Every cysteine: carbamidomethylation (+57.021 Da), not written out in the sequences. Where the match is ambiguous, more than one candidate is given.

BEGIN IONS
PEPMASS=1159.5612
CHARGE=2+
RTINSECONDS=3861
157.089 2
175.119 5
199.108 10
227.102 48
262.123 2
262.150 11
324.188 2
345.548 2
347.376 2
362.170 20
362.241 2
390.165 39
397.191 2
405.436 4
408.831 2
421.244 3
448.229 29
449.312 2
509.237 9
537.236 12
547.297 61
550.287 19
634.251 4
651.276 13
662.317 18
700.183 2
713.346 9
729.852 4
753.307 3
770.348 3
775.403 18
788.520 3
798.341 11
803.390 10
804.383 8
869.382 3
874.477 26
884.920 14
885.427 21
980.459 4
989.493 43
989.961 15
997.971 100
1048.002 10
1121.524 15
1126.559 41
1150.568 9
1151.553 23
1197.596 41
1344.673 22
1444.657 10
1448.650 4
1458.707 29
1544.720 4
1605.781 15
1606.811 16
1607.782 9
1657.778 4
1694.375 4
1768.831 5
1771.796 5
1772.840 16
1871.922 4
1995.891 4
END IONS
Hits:
- [Gln->pyro-Glu]-QLVPEYFNFAHDVLDVWSR	99%
Modifications: cyclisation to pyroglutamate on the N-terminus; Molecular formula: C110H152N26O30; Monoisotopic mass: 2317.1168 Da; Error: -3.8 ppm; Bond coverage: 16 of 18; From protein: Acyl-coenzyme A synthetase ACSM5, mitochondrial (ACSM5, Q6NUN0); Protein positions: 47-65; Neutral mass: 2317.108 Da; Order not fixed by the main ion series: Q1-V3
Fragment ions:
mz,ion
997.971,y16++
547.297,y4
227.102,PE internal
989.493,y8
1197.596,y10
1126.559,y9
390.165,PEY internal
1458.707,y12
448.229,y3
874.477,y7
1344.673,y11
885.427,y14++ iso1
550.287,b5
662.317,y5
775.403,y6
1605.781,y13
1121.524,b9
884.920,y14++
651.276,PEYFN internal
537.236,PEYF internal
262.150,y2
798.341,PEYFNF internal
199.108,PE-CO internal
803.390,y13++
1444.657,b12
713.346,b6
1150.568,p-H2O++
175.119,y1
1768.831,y14
729.852,y12++
421.244,b4
324.188,b3

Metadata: Derived from Homo sapiens. Cleavage enzyme: trypsin. Fragment ions were generated by HCD.